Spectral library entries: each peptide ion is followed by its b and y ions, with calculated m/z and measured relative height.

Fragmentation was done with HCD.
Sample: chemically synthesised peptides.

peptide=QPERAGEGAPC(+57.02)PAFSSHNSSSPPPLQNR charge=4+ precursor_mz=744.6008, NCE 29
mz: 911.945, int: 100 y17++; mz: 411.235, int: 95 y7++; mz: 821.463, int: 79 y7; mz: 724.410, int: 59 y6; mz: 627.357, int: 40 y5;
mz: 896.414, int: 34 b26+++; mz: 896.422, int: 34 b9; mz: 362.709, int: 29 y6++; mz: 1040.487, int: 22 y19++; mz: 908.495, int: 20 y8;
mz: 693.994, int: 20 y19+++; mz: 1082.559, int: 16 y10; mz: 995.527, int: 15 y9; mz: 1196.602, int: 12 y11; mz: 827.900, int: 10 y15++;
mz: 863.419, int: 9 y16++; mz: 751.331, int: 8 b22+++; mz: 991.961, int: 8 y18++; mz: 667.334, int: 7 y12++; mz: 314.182, int: 6 y5++;
mz: 417.220, int: 6 y3; mz: 175.119, int: 6 y1; mz: 754.366, int: 6 y14++; mz: 289.162, int: 5 y2; mz: 993.475, int: 5 b10;
mz: 768.363, int: 4 b7; mz: 448.715, int: 3 b9++; mz: 1153.505, int: 3 b11; mz: 530.305, int: 3 y4; mz: 949.779, int: 3 y27+++;
mz: 825.385, int: 3 b8; mz: 497.241, int: 3 b10++; mz: 608.299, int: 3 y17+++; mz: 454.751, int: 2 y8++; mz: 710.850, int: 2 y13++;
mz: 1333.661, int: 2 y12; mz: 226.119, int: 2 b2; mz: 874.414, int: 2 y25+++; mz: 661.643, int: 2 y18+++; mz: 1507.725, int: 1 y14;
mz: 598.805, int: 1 y11++; mz: 577.256, int: 1 b11++

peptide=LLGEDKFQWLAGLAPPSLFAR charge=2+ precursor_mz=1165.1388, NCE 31
mz: 787.446, int: 100 y7; mz: 1099.626, int: 51 y11; mz: 1028.589, int: 44 y10; mz: 858.483, int: 36 y8; mz: 1212.710, int: 33 y12;
mz: 1398.789, int: 25 y13; mz: 803.430, int: 19 b7; mz: 1526.848, int: 16 y14; mz: 1673.916, int: 12 y15; mz: 931.488, int: 12 b8;
mz: 971.567, int: 9 y9; mz: 656.361, int: 9 b6; mz: 1117.568, int: 8 b9; mz: 690.393, int: 8 y6; mz: 175.119, int: 7 y1;
mz: 1542.832, int: 7 b14; mz: 1230.652, int: 6 b10; mz: 528.266, int: 6 b5; mz: 227.175, int: 6 b2; mz: 393.224, int: 5 y3;
mz: 1301.689, int: 5 b11; mz: 820.446, int: 4 b15++; mz: 1471.794, int: 4 b13; mz: 284.197, int: 3 b3; mz: 413.239, int: 3 b4;
mz: 901.509, int: 3 y16++; mz: 246.156, int: 3 y2; mz: 506.309, int: 3 y4; mz: 1358.710, int: 3 b12; mz: 593.341, int: 2 y5;
mz: 1052.055, int: 2 y19++; mz: 959.023, int: 1 y17++; mz: 1917.038, int: 1 y17; mz: 1108.597, int: 1 y20++; mz: 1802.011, int: 1 y16;
mz: 1639.884, int: 1 b15; mz: 912.488, int: 1 b17++

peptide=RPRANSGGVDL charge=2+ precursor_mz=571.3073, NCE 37
mz: 505.760, int: 100 b10++; mz: 247.129, int: 12 y2; mz: 448.246, int: 12 b9++; mz: 398.712, int: 8 b8++; mz: 985.506, int: 8 y10;
mz: 132.102, int: 6 y1; mz: 796.417, int: 5 b8; mz: 254.161, int: 4 b2; mz: 298.175, int: 2 b5++; mz: 888.453, int: 2 y9;
mz: 895.486, int: 2 b9; mz: 410.262, int: 1 b3

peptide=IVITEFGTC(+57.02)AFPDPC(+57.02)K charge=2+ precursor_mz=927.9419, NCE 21
mz: 616.276, int: 100 y5; mz: 1299.550, int: 74 y11; mz: 1152.481, int: 59 y10; mz: 404.196, int: 54 y3; mz: 1529.640, int: 42 y13;
mz: 821.866, int: 37 y14++; mz: 213.160, int: 37 b2; mz: 763.344, int: 28 y6; mz: 1428.592, int: 27 y12; mz: 834.381, int: 21 y7;
mz: 1095.460, int: 21 y9; mz: 765.324, int: 20 y13++; mz: 556.334, int: 19 b5; mz: 326.244, int: 17 b3; mz: 1642.724, int: 16 y14;
mz: 427.292, int: 11 b4; mz: 703.403, int: 9 b6

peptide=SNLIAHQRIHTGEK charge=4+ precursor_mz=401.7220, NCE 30
mz: 588.815, int: 100 y10++; mz: 392.879, int: 42 y10+++; mz: 553.297, int: 38 y9++; mz: 202.082, int: 35 b2; mz: 645.357, int: 32 y11++;
mz: 369.200, int: 31 y9+++; mz: 484.767, int: 30 y8++; mz: 147.113, int: 22 y1; mz: 434.225, int: 18 y4; mz: 430.574, int: 16 y11+++;
mz: 571.283, int: 10 y5; mz: 333.177, int: 10 y3; mz: 968.527, int: 5 y8; mz: 315.166, int: 5 b3; mz: 636.346, int: 5 b6;
mz: 636.352, int: 5 b11++; mz: 468.269, int: 4 y12+++; mz: 684.367, int: 4 y6; mz: 840.469, int: 4 y7; mz: 424.570, int: 3 b11+++

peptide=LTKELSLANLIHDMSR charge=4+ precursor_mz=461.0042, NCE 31
mz: 645.277, int: 100 y5; mz: 528.766, int: 71 y9++; mz: 758.361, int: 50 y6; mz: 323.142, int: 40 y5++; mz: 508.218, int: 36 y4;
mz: 493.248, int: 34 y8++; mz: 672.393, int: 24 b6; mz: 379.684, int: 23 y6++; mz: 393.191, int: 21 y3; mz: 628.824, int: 20 y11++;
mz: 436.226, int: 17 y7++; mz: 749.888, int: 17 y13++; mz: 585.308, int: 16 y10++; mz: 871.445, int: 13 y7; mz: 685.366, int: 11 y12++;
mz: 472.277, int: 11 b4; mz: 576.642, int: 11 y15+++; mz: 215.139, int: 10 b2; mz: 985.488, int: 9 y8; mz: 542.959, int: 9 y14+++;
mz: 1056.526, int: 7 y9; mz: 785.477, int: 5 b7; mz: 175.119, int: 5 y1; mz: 262.151, int: 4 y2; mz: 970.557, int: 4 b9;
mz: 343.234, int: 3 b3; mz: 336.700, int: 2 b6++

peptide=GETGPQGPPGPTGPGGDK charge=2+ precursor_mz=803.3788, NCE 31
mz: 979.484, int: 100 y11; mz: 1036.506, int: 74 y12; mz: 631.305, int: 56 y7; mz: 631.312, int: 56 y14++; mz: 659.823, int: 33 y15++;
mz: 882.432, int: 31 y10; mz: 530.257, int: 26 y6; mz: 473.235, int: 22 y5; mz: 710.347, int: 22 y16++; mz: 785.379, int: 21 y9;
mz: 627.273, int: 20 b7; mz: 728.357, int: 19 y8; mz: 570.252, int: 13 b6; mz: 187.071, int: 10 b2; mz: 490.246, int: 10 y11++;
mz: 345.140, int: 9 b4; mz: 147.113, int: 7 y1; mz: 1261.617, int: 7 y14; mz: 724.326, int: 5 b8; mz: 1164.564, int: 4 y13;
mz: 262.140, int: 4 y2; mz: 878.400, int: 3 b10; mz: 319.161, int: 3 y3; mz: 1318.639, int: 3 y15; mz: 288.119, int: 3 b3;
mz: 1076.501, int: 3 b12; mz: 1133.522, int: 3 b13; mz: 518.757, int: 2 y12++; mz: 441.719, int: 1 y10++

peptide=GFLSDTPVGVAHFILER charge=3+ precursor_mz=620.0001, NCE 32
mz: 619.356, int: 100 y11++; mz: 205.097, int: 39 b2; mz: 770.910, int: 37 y14++; mz: 669.880, int: 33 y12++; mz: 885.494, int: 33 y7;
mz: 1041.584, int: 29 y9; mz: 814.457, int: 23 y6; mz: 521.296, int: 23 y9++; mz: 1237.705, int: 16 y11; mz: 175.119, int: 15 y1;
mz: 677.398, int: 14 y5; mz: 727.394, int: 13 y13++; mz: 318.181, int: 11 b3; mz: 827.452, int: 11 y15++; mz: 530.330, int: 9 y4;
mz: 570.830, int: 8 y10++; mz: 1140.652, int: 8 y10; mz: 417.246, int: 6 y3; mz: 984.562, int: 6 y8; mz: 407.732, int: 5 y6++;
mz: 405.213, int: 3 b4; mz: 443.251, int: 3 y7++; mz: 304.162, int: 3 y2; mz: 621.288, int: 1 b6; mz: 492.785, int: 1 y8++;
mz: 339.203, int: 1 y5++

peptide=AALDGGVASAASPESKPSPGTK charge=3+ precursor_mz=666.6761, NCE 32
mz: 1027.542, int: 100 y10; mz: 707.862, int: 86 y15++; mz: 871.931, int: 63 y19++; mz: 586.320, int: 60 y6; mz: 1114.574, int: 50 y11;
mz: 143.081, int: 50 b2; mz: 814.418, int: 49 y18++; mz: 672.344, int: 48 y14++; mz: 514.275, int: 47 y10++; mz: 402.235, int: 38 y4;
mz: 1185.611, int: 36 y12; mz: 557.791, int: 29 y11++; mz: 801.446, int: 22 y8; mz: 628.828, int: 21 y13++; mz: 928.473, int: 19 y20++;
mz: 1343.680, int: 18 y14; mz: 256.166, int: 18 b3; mz: 371.193, int: 16 b4; mz: 1256.648, int: 16 y13; mz: 593.309, int: 15 y12++;
mz: 785.907, int: 13 y17++; mz: 1414.717, int: 12 y15; mz: 757.396, int: 10 y16++; mz: 584.304, int: 9 b7; mz: 714.414, int: 9 y7;
mz: 147.113, int: 7 y1; mz: 930.489, int: 7 y9; mz: 248.160, int: 4 y2; mz: 489.267, int: 4 y5; mz: 655.341, int: 3 b8;
mz: 742.373, int: 3 b9; mz: 428.214, int: 3 b5; mz: 305.182, int: 3 y3; mz: 963.992, int: 2 y21++; mz: 884.447, int: 1 b11;
mz: 401.227, int: 1 y8++

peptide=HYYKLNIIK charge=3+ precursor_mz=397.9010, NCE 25
mz: 301.130, int: 100 b2; mz: 147.113, int: 97 y1; mz: 466.753, int: 88 b7++; mz: 487.324, int: 79 y4; mz: 527.818, int: 71 y8++;
mz: 260.197, int: 52 y2; mz: 353.190, int: 51 b5++; mz: 600.408, int: 45 y5; mz: 464.193, int: 42 b3; mz: 446.287, int: 42 y7++;
mz: 523.295, int: 29 b8++; mz: 373.281, int: 27 y3; mz: 410.211, int: 26 b6++; mz: 592.288, int: 24 b4; mz: 728.503, int: 22 y6;
mz: 932.499, int: 12 b7; mz: 296.648, int: 11 b4++; mz: 300.708, int: 11 y5++; mz: 705.372, int: 11 b5; mz: 364.755, int: 9 y6++;
mz: 819.415, int: 8 b6; mz: 891.566, int: 6 y7; mz: 244.166, int: 2 y4++; mz: 187.144, int: 1 y3++

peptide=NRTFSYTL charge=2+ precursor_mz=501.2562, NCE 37
mz: 606.299, int: 100 b5; mz: 132.102, int: 72 y1; mz: 233.150, int: 60 y2; mz: 769.363, int: 47 b6; mz: 519.267, int: 28 b4;
mz: 271.151, int: 22 b2; mz: 372.199, int: 15 b3; mz: 870.410, int: 7 b7; mz: 303.653, int: 3 b5++; mz: 435.709, int: 2 b7++

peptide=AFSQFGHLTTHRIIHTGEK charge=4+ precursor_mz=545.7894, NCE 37
mz: 147.113, int: 100 y1; mz: 873.963, int: 91 b15++; mz: 873.974, int: 91 y15++; mz: 800.439, int: 73 y14++; mz: 703.399, int: 54 y12++;
mz: 771.929, int: 43 y13++; mz: 571.283, int: 42 y5; mz: 646.857, int: 41 y11++; mz: 434.225, int: 38 y4; mz: 333.177, int: 37 y3;
mz: 219.113, int: 33 b2; mz: 654.682, int: 29 y17+++; mz: 514.955, int: 28 y13+++; mz: 537.291, int: 27 b14+++; mz: 684.367, int: 26 y6;
mz: 582.978, int: 25 b15+++; mz: 582.985, int: 25 y15+++; mz: 596.333, int: 19 y10++; mz: 692.349, int: 13 b12++

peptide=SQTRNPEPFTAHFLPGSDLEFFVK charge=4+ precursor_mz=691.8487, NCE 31
mz: 587.290, int: 100 b5; mz: 976.501, int: 96 y17++; mz: 1138.578, int: 68 y10; mz: 813.385, int: 55 b7; mz: 216.098, int: 54 b2;
mz: 569.793, int: 52 y10++; mz: 407.196, int: 48 b7++; mz: 669.361, int: 34 y5; mz: 540.318, int: 30 y4; mz: 813.905, int: 29 b14++;
mz: 757.363, int: 26 b13++; mz: 683.829, int: 22 b12++; mz: 684.342, int: 22 b6; mz: 991.971, int: 19 b18++; mz: 246.181, int: 19 y2;
mz: 147.113, int: 19 y1; mz: 782.445, int: 19 y6; mz: 294.148, int: 19 b5++; mz: 342.675, int: 18 b6++; mz: 393.250, int: 17 y3;
mz: 1251.662, int: 15 y11; mz: 1041.525, int: 13 y9; mz: 897.472, int: 11 y7; mz: 850.432, int: 11 y22+++; mz: 1398.730, int: 10 y12;
mz: 651.337, int: 10 y17+++; mz: 854.441, int: 9 y15++; mz: 768.398, int: 9 y13++; mz: 473.247, int: 9 b4; mz: 984.504, int: 6 y8;
mz: 197.128, int: 6 y3++; mz: 927.975, int: 6 y16++; mz: 391.726, int: 4 y6++; mz: 890.942, int: 4 b16++; mz: 626.335, int: 4 y11++;
mz: 1229.591, int: 4 b11; mz: 317.146, int: 4 b3; mz: 1535.789, int: 4 y13; mz: 816.750, int: 3 y21+++; mz: 456.221, int: 3 b12+++;
mz: 455.723, int: 3 b8++; mz: 803.917, int: 3 y14++; mz: 1113.035, int: 3 b20++; mz: 840.405, int: 2 b22+++; mz: 934.458, int: 2 b17++;
mz: 1626.802, int: 2 b14